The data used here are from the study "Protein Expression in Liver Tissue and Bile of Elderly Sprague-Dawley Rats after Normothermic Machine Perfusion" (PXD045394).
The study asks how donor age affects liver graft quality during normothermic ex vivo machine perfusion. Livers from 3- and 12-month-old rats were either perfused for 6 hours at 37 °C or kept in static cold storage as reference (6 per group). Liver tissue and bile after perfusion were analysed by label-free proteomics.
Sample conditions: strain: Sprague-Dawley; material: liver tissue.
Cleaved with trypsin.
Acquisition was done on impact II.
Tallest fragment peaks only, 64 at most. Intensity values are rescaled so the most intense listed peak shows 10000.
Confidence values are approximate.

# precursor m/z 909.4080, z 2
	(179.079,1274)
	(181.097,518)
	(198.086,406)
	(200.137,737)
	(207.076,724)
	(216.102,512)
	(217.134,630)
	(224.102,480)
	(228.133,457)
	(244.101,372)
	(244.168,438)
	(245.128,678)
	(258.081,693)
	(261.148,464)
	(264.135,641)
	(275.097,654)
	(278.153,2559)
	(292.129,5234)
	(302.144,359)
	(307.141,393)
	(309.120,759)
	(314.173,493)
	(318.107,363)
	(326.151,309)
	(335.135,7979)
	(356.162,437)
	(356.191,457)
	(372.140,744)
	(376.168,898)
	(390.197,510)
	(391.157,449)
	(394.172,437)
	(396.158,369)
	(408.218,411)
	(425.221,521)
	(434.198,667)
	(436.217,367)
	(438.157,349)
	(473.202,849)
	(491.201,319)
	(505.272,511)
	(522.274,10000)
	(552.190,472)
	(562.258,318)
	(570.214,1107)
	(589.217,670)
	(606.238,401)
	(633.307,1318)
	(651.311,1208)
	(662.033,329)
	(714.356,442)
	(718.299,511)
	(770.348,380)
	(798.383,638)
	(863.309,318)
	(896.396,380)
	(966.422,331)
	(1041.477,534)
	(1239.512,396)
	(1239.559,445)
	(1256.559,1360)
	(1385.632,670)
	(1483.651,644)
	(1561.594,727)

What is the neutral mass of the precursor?
1816.801 Da = 2 × (m/z − 1.00728).

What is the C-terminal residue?
Lysine, written K.

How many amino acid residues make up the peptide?
14 residues in total.

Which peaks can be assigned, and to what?
y_2 278.153; y_3 425.221; y_4 522.274; y_5 651.311; y_6 798.383; y_8 1041.477; y_10 1256.559; b_1 207.076; b_2 335.135; b_3 434.198; b_4 562.258; y_5-18 633.307; b_2-17 318.107; a_1 179.079; a_2 307.141; QV-28 internal 200.137; PF-28 internal 217.134; QV internal 228.133; PF internal 245.128; QVQ internal 356.191; PFM internal 376.168; ENF internal 391.157; QSQE internal 473.202

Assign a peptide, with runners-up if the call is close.
1. (carb)-YQVQSQENFEPFMK (very likely, 90%)

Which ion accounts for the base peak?
For m/z 522.274, the assignment is y_4: the last 4 residues (PFMK), charge 1+.

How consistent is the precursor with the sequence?
We calculate m/z 909.4118, so the error is -4.2 ppm.